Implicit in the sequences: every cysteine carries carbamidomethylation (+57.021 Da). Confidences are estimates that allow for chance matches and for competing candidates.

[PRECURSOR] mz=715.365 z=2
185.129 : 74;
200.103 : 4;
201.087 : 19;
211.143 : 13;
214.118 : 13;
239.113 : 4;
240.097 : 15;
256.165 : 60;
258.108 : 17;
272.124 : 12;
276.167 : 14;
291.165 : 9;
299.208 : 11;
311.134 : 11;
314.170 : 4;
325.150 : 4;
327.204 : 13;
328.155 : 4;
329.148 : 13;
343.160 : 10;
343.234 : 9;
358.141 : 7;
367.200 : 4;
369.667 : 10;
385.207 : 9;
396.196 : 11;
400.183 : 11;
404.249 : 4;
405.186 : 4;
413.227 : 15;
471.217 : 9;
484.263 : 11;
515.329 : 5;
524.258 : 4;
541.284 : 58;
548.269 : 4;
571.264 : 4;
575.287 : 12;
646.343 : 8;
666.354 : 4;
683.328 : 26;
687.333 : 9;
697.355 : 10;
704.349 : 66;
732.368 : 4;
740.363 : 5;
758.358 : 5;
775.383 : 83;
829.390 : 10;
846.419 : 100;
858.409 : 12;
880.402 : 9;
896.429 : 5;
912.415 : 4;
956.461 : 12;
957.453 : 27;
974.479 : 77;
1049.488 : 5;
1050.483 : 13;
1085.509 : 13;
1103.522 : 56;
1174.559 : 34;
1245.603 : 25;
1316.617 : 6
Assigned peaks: 276.17 -> y2, 413.23 -> y3, 484.26 -> y4, 541.28 -> y5, 704.35 -> y6, 775.38 -> y7, 846.42 -> y8, 974.48 -> y9, 1103.52 -> y10, 1174.56 -> y11, 1245.60 -> y12, 185.13 -> b2, 256.17 -> b3, 327.20 -> b4, 396.20 -> y3-NH3, 524.26 -> y5-NH3, 758.36 -> y7-NH3, 829.39 -> y8-NH3, 956.46 -> y9-H2O, 957.45 -> y9-NH3, 1085.51 -> y10-H2O, 299.21 -> a4, 200.10 -> int QA, 201.09 -> int AE, 214.12 -> int AAA, 239.11 -> int HT, 240.10 -> int EQ-H2O, 258.11 -> int EQ, 272.12 -> int AAE, 311.13 -> int AEQ-H2O, 329.15 -> int AEQ, 343.16 -> int AAAE, 400.18 -> int AAEQ
Possible sequences:
#1 LAAAEQAAYGAHTR (high)
Monoisotopic mass: 1428.7110 Da | Matched intensity: 80% | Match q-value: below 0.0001 | Organism: Leishmania mexicana | Precursor neutral mass: 1428.715 Da | Order not fixed by the main ion series: L1-A2, T13-R14

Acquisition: Organism(s): Leishmania mexicana MHOM/GT/2001/U1103. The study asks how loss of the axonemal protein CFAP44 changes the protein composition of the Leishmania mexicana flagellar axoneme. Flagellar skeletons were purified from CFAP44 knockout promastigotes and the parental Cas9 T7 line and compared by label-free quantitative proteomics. Proteins were subjected to digestion with trypsin. Fragmentation: HCD; instrument: Q Exactive.